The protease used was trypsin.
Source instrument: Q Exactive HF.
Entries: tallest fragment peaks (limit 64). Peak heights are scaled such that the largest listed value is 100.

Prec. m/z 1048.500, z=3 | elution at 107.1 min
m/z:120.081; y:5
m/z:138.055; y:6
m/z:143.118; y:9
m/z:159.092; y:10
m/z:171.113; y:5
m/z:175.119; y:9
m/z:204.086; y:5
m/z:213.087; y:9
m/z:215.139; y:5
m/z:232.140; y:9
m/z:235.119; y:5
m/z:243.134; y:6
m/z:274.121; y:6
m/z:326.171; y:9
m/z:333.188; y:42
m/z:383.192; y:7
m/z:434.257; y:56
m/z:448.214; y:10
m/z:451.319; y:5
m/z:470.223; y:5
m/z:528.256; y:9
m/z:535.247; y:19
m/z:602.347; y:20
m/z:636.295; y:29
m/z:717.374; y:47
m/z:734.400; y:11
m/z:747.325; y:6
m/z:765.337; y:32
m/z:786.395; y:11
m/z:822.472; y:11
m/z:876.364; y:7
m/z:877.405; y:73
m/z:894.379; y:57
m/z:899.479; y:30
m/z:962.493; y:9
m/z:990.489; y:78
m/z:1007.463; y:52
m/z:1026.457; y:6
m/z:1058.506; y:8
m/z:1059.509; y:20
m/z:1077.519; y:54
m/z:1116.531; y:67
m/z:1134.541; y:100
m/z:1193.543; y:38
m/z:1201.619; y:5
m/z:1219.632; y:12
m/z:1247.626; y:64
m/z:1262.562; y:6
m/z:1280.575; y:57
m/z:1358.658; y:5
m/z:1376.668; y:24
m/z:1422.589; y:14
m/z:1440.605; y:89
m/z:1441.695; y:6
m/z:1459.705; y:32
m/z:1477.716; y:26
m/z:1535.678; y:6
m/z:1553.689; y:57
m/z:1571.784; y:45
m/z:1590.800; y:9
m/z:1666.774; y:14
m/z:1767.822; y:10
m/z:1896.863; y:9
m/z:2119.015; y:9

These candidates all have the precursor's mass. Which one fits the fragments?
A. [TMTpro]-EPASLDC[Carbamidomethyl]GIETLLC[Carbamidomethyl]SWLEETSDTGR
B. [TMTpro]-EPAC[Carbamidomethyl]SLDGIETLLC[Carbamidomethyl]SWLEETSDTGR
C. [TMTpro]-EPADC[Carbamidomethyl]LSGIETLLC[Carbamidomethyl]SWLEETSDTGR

Choice C ([TMTpro]-EPADC[Carbamidomethyl]LSGIETLLC[Carbamidomethyl]SWLEETSDTGR).

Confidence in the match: 0.99
Fragment ions:
* 143.118 = internal GI-CO
* 159.092 = immonium W
* 171.113 = internal GI
* 175.119 = y1
* 215.139 = internal TL
* 232.140 = y2
* 243.134 = internal IE
* 274.121 = internal C[Carbamidomethyl]L
* 333.188 = y3
* 434.257 = b1
* 448.214 = y4
* 535.247 = y5
* 602.347 = b3
* 636.295 = y6
* 717.374 = b4
* 747.325 = y7-H2O
* 765.337 = y7
* 876.364 = y8-H2O
* 877.405 = b5
* 894.379 = y8
* 962.493 = a6
* 990.489 = b6
* 1007.463 = y9
* 1059.509 = b7-H2O
* 1077.519 = b7
* 1116.531 = b8-H2O
* 1134.541 = b8
* 1193.543 = y10
* 1219.632 = a9
* 1247.626 = b9
* 1262.562 = y11-H2O
* 1280.575 = y11
* 1358.658 = b10-H2O
* 1376.668 = b10
* 1422.589 = y12-H2O
* 1440.605 = y12
* 1459.705 = b11-H2O
* 1477.716 = b11
* 1535.678 = y13-H2O
* 1553.689 = y13
* 1590.800 = b12
* 1666.774 = y14
* 1767.822 = y15
* 1896.863 = y16
* 2119.015 = b16-H2O